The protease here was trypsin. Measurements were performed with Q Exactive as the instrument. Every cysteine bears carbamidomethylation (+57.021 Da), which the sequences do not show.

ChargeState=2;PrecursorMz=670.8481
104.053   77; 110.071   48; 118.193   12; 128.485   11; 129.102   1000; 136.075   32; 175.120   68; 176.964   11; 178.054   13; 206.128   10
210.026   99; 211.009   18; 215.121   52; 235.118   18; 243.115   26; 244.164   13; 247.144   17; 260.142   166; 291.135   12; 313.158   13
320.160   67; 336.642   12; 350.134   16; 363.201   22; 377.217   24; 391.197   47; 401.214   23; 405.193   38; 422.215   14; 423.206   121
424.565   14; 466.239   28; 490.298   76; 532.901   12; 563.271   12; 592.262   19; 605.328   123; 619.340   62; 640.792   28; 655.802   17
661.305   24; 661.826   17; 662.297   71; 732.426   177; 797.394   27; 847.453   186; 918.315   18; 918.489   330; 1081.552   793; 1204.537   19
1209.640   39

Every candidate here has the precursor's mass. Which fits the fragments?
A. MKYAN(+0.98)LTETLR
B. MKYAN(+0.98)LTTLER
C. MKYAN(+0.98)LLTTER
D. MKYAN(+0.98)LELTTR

Option D: MKYAN(+0.98)LELTTR. Matched b and y ions: 10 for A, 10 for B, 10 for C and 12 for D.

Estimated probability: 99%
Annotation:
Imm-M	104.053
Imm-Y	136.075
y(1)	175.120
b(2)-NH3	243.115
b(2)	260.142
YAN(+0.98) internal	350.134
KYA internal	363.201
y(3)	377.217
b(3)-H2O	405.193
b(3)	423.206
y(4)	490.298
y(10)^2	605.328
y(5)	619.340
y(6)	732.426
y(7)	847.453
y(8)	918.489
y(9)	1081.552
y(10)	1209.640